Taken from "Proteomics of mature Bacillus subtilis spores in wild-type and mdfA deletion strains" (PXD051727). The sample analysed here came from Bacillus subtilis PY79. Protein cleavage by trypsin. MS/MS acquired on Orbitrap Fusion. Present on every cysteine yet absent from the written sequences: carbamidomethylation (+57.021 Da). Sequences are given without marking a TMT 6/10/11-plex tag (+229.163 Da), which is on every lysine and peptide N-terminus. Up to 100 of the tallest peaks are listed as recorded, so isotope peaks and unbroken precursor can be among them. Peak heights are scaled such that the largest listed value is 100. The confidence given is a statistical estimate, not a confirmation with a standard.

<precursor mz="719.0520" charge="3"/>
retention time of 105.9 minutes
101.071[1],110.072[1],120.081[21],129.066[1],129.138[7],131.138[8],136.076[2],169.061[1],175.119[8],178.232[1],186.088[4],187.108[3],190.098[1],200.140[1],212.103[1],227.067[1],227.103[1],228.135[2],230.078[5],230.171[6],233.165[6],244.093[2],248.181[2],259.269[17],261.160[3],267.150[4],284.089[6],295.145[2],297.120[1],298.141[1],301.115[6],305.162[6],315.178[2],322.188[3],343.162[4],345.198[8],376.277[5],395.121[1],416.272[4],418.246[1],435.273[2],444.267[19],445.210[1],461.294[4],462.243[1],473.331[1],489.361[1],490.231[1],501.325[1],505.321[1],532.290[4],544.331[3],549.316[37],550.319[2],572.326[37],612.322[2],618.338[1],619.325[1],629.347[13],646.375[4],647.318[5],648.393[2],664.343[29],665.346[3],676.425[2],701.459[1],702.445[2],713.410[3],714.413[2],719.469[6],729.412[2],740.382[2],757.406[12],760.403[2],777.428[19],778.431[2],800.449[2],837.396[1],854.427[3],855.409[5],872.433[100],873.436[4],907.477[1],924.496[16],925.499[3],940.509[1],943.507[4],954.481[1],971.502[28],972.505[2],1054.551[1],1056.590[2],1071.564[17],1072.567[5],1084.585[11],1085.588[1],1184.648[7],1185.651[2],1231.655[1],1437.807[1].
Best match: DVQGQDVLFFIDNIFR, probability 99%
Precursor mass error: +1.4 ppm | Bonds covered: 15 of 15 | Protein match: ATP synthase subunit beta (atpD, P37809) | Protein positions: 241-256 | Neutral mass: 2154.134 Da
Labelled peaks:
101.071,immonium Q
120.081,immonium F
129.138,tag reporter
131.138,tag reporter
175.119,y1
186.088,internal QG
200.140,internal VQ-CO
228.135,internal VQ
230.078,internal DN
230.171,intact tag
233.165,internal LF-CO
244.093,internal QD
261.160,internal LF
267.150,internal FF-CO
295.145,internal FF
301.115,internal GQD
305.162,y2-NH3
322.188,y2
343.162,internal QDV
345.198,b1
416.272,a2
418.246,y3-NH3
435.273,y3
444.267,b2
490.231,internal FIDN
532.290,y4-NH3
544.331,a3
549.316,y4
550.319,y4 isotope
572.326,b3
612.322,b4-NH3
629.347,b4
647.318,y5-NH3
664.343,y5
665.346,y5 isotope
729.412,a5
740.382,b5-NH3
757.406,b5
760.403,y6-NH3
777.428,y6
778.431,y6 isotope
854.427,b6-H2O
855.409,b6-NH3
872.433,b6
873.436,b6 isotope
907.477,y7-NH3
924.496,y7
925.499,y7 isotope
943.507,a7
954.481,b7-NH3
971.502,b7
972.505,b7 isotope
1056.590,a8
1071.564,y8
1072.567,y8 isotope
1084.585,b8
1085.588,b8 isotope
1184.648,y9
1185.651,y9 isotope
1231.655,b9